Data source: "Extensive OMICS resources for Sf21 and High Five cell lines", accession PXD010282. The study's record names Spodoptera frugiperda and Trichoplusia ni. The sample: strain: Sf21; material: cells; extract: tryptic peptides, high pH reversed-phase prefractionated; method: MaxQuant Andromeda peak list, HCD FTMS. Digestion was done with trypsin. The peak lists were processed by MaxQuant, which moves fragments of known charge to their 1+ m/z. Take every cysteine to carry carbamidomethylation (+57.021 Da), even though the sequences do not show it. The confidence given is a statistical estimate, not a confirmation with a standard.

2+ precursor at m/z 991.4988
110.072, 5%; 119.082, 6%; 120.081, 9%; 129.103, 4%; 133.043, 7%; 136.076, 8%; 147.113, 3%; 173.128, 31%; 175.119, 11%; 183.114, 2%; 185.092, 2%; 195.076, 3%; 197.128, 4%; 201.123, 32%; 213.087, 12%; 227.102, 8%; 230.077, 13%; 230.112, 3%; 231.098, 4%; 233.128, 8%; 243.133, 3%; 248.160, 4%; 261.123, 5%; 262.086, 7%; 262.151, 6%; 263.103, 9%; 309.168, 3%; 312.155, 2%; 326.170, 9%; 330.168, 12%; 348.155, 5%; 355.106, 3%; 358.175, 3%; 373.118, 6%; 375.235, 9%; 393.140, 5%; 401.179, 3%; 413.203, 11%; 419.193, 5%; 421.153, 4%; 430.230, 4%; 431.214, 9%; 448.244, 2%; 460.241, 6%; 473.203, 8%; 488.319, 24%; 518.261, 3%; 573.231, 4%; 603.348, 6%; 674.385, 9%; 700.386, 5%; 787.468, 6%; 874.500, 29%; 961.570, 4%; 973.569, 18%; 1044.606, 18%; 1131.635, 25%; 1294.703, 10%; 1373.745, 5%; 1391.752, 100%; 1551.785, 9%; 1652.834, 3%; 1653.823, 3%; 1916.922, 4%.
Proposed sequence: SLETCPYSAVSLADILSR (high)
Modified residues: only the fixed ones | Formula: C85H140N22O30S | Monoisotopic mass: 1980.9826 Da | Explained intensity: 77% | Observed mass: 1980.983 Da
Fragment matches:
133.043,C(cam) immonium
136.076,Y immonium
173.128,a2
175.119,y1
183.114,b2-H2O
201.123,b2
213.087,int ET-H2O
231.098,int ET
233.128,int PY-CO
243.133,int LE
261.123,int PY
262.086,int TC
262.151,y2
312.155,b3-H2O
330.168,b3
348.155,int PYS
375.235,y3
413.203,b4-H2O
419.193,int PYSA
421.153,int CPY
431.214,b4
488.319,y4
518.261,int PYSAV
573.231,b5-H2O
603.348,y5
674.385,y6
787.468,y7
874.500,y8
973.569,y9
1044.606,y10
1131.635,y11
1294.703,y12
1373.745,y13-H2O
1391.752,y13
1551.785,y14
1652.834,y15